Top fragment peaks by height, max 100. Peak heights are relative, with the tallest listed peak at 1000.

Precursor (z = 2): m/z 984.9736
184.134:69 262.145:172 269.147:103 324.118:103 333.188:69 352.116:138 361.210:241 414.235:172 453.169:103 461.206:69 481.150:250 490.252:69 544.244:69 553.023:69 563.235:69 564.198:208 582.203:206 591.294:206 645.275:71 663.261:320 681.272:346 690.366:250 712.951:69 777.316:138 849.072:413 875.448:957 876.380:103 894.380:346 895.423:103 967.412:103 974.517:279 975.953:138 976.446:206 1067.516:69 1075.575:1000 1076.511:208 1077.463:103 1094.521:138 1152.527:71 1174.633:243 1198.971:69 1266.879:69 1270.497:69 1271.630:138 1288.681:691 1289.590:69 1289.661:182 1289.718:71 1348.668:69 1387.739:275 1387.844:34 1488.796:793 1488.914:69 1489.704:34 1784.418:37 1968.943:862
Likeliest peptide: C[Trioxidation]SLETVNVTVGQVTEVDK (85%)
Molecular formula: C80H137N21O34S
Calculated mass: 1967.9358 Da
Intensity explained: 78%
Bonds covered: 13 of 17
Precursor neutral mass: 1967.933 Da
Order not shown by the fragments: C1-L3, G11-Q12, D17-K18
Interpreted peaks: 262.145: y2, 324.118: a3, 352.116: b3, 361.210: y3, 414.235: internal-TVNV, 490.252: y4, 564.198: b5-18, 582.203: b5, 591.294: y5, 663.261: b6-18, 681.272: b6, 690.366: y6, 777.316: b7-18, 875.448: y8, 876.380: b8-18, 894.380: b8, 974.517: y9, 975.953: p-18(2+), 976.446: p-17(2+), 1075.575: y10, 1076.511: b10-18, 1077.463: b10-17, 1094.521: b10, 1174.633: y11, 1271.630: y12-17, 1288.681: y12, 1387.739: y13, 1488.796: y14, 1968.943: p

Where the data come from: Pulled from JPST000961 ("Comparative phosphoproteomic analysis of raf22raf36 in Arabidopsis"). Organism(s): Arabidopsis thaliana. Proteolytic enzyme: trypsin. Data were collected on TripleTOF 5600.